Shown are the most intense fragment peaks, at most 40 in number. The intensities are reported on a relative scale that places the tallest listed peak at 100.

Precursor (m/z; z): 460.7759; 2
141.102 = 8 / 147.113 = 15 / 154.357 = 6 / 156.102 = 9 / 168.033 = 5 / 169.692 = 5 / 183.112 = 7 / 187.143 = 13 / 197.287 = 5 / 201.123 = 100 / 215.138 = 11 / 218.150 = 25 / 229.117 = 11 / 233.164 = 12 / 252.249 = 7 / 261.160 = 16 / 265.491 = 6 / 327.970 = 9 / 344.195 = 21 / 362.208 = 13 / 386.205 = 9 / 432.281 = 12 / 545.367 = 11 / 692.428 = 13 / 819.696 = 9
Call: DLFLTIAK
Confidence in the match: firm
PTMs: none
Molecular formula: C44H73N9O12
Explained intensity: 77%
Backbone bonds with an ion: 5 of 7
Source protein: Calnexin (MMYC01_207645, A0A175VV02)
Location: 480-487
Protein's organism: Madurella mycetomatis
Peptide ends: one end was not made by the enzyme
Marked peaks:
141.102 = 8 ? / 147.113 = 15 y1 / 154.357 = 6 ? / 156.102 = 9 ? / 168.033 = 5 ? / 169.692 = 5 ? / 183.112 = 7 ? / 187.143 = 13 int(LT-28) / 197.287 = 5 ? / 201.123 = 100 a2 / 215.138 = 11 int(LT) / 218.150 = 25 y2 / 229.117 = 11 b2 / 233.164 = 12 int(LF-28) / 252.249 = 7 ? / 261.160 = 16 int(LF) / 265.491 = 6 ? / 327.970 = 9 ? / 344.195 = 21 int(FLT-18) / 362.208 = 13 int(FLT) / 386.205 = 9 ? / 432.281 = 12 y4 / 545.367 = 11 y5 / 692.428 = 13 y6 / 819.696 = 9 ?

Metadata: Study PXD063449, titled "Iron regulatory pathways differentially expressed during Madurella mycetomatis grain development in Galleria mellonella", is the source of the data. The sample originates from Madurella mycetomatis. Madurella mycetomatis grain formation was studied in a Galleria mellonella larval infection model by transcriptomics. Conditions of this sample: strain: MM55; material: mycelia; treatment: iron limitation; time: 7 days; medium: iron-deplete yeast nitrogen base with glucose and glutamine, pH 6.5; extract: SDS lysate, FASP tryptic digest. The proteins had been digested by trypsin. Tandem mass spectra were obtained on Q Exactive by means of HCD fragmentation.